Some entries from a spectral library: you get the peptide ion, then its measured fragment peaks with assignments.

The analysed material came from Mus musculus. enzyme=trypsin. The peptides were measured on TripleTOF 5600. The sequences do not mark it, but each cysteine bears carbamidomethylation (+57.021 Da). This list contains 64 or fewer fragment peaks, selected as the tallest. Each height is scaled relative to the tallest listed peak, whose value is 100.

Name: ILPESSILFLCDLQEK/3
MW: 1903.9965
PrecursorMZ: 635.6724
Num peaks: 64
120.08 18 Imm-F
199.18 13 a2
227.11 21
227.17 23 b2
232.14 48
233.17 11
235.11 10
258.14 14 y2-H2O
276.06 28
276.15 9
289.10 11
314.13 22 int(PES)
347.17 27
383.15 12
383.16 12
386.20 11 y3-H2O
387.19 24 y3-NH3
389.15 32 int(LCD)
401.17 13 int(PESS)
402.18 10
404.21 19 y3
468.24 11
476.21 28
496.24 17
497.29 10
514.25 29 int(PESSI)
517.30 30 y4
547.25 100
548.27 11
599.33 21
609.33 18 b6-H2O
610.36 13
627.33 43 b6
632.31 16
632.34 30 y5
660.32 48
660.34 49
660.37 9
722.43 13
731.38 11
740.40 11
740.43 18 b7
756.39 9
773.42 21
774.41 21
792.34 42
792.36 87 y6
844.45 11
853.50 10 b8
853.52 18
887.45 31 y15-H2O^2+
887.48 24
898.46 10
905.42 17
905.44 43 y7
905.46 40
1000.58 16 b9
1052.51 53 y8
1052.55 19
1061.50 11
1132.52 11
1132.55 10
1165.58 10 y9
1245.60 9
Match confidence: almost certain, 99%

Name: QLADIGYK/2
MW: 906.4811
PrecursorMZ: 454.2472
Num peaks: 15
129.10 38 y1-H2O
136.07 63
224.14 63 b2-H2O
255.14 62
310.18 50 y2
332.16 25
367.19 100 y3
410.20 62 b4-H2O
480.28 88 y4
496.28 25
580.30 28 b6-H2O
595.30 88 y5
666.33 75
667.36 25
743.38 38 b7-H2O
Match confidence: almost certain, 99%